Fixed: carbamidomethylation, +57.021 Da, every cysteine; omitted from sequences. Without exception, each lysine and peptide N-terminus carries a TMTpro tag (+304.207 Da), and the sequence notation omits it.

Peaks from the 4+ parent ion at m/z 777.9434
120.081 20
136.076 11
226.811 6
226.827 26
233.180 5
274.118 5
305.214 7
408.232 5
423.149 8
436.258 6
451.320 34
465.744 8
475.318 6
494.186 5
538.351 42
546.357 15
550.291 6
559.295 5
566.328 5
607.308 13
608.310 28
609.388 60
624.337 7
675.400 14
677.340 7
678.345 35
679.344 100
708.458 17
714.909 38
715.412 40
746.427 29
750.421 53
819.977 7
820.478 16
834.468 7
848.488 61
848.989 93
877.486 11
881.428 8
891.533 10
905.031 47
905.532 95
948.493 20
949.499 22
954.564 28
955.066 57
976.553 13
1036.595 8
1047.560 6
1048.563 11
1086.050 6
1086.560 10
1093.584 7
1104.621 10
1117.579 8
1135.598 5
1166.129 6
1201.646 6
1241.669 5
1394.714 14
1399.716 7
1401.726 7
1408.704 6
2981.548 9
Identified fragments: Y immonium = 136.076 | intact tag = 305.214 | internal YGSD = 423.149 | y1 = 451.320 | y2 = 538.351 | b3 = 546.357 | y3 = 609.388 | y4 = 708.458 | b11(2+) = 714.909 | b11(2+) iso1 = 715.412 | b13(2+) = 819.977 | b14(2+) = 848.488 | b14(2+) iso1 = 848.989 | y6-17 = 877.486 | b15(2+) = 905.031 | b15(2+) iso1 = 905.532 | b16(2+) = 954.564 | b16(2+) iso1 = 955.066 | y9 = 1201.646
Possible identities:
- GALALVERNEAPLGIVYGSDAVASK (prob. 0.90)
Mods: only the fixed ones
Bonds covered: 10 of 24
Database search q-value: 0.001
Residues the ladder does not order: G1-L3, A4-A11, P12-L13, Y17-A21
Apparently also in the isolation window: DFNEALVHQVVVAYAAGAR [z=3] - y6 = 608.310 | b5 = 881.428 | y10 = 976.553 | b7 = 1093.584 | y11 = 1104.621 | y12 = 1241.669

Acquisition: Protease: trypsin. The data come from Orbitrap Fusion Lumos.